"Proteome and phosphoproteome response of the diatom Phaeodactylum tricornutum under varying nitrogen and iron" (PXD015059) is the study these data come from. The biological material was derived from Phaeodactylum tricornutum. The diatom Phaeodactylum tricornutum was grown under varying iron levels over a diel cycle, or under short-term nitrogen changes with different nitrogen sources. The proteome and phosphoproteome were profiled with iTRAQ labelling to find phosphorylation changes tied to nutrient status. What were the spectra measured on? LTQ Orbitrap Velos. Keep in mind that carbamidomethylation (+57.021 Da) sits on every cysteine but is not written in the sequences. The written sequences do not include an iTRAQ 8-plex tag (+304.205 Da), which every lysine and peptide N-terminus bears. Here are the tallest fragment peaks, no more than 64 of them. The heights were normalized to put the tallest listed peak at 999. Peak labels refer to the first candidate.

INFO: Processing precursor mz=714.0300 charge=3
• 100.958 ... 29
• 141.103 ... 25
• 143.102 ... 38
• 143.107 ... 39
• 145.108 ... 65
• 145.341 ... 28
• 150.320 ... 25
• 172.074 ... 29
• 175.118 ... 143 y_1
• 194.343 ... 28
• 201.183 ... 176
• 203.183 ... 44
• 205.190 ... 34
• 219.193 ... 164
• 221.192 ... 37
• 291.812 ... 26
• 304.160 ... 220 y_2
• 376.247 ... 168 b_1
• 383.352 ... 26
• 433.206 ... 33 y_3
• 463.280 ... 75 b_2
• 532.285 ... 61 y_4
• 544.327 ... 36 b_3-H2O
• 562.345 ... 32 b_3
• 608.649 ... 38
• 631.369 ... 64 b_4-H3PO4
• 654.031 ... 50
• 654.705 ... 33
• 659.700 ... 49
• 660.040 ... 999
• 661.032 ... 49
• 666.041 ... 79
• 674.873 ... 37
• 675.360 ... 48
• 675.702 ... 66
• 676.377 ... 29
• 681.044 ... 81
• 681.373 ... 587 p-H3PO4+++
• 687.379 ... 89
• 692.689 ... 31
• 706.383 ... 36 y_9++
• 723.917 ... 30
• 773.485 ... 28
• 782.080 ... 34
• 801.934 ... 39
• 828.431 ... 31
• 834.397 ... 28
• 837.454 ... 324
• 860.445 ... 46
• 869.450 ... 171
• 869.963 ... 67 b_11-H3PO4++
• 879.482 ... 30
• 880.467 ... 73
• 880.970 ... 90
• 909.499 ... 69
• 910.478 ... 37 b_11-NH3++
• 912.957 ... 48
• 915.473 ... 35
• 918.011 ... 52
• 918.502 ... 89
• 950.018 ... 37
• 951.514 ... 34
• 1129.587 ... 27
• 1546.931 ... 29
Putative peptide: ASVS[+79.9663]KSNM[+15.9949]VVEER
Probability: 70%
Also possible: ASVSKS[+79.9663]NM[+15.9949]VVEER 25%
The doubt is over which residue is modified.
Precursor neutral mass: 2139.068 Da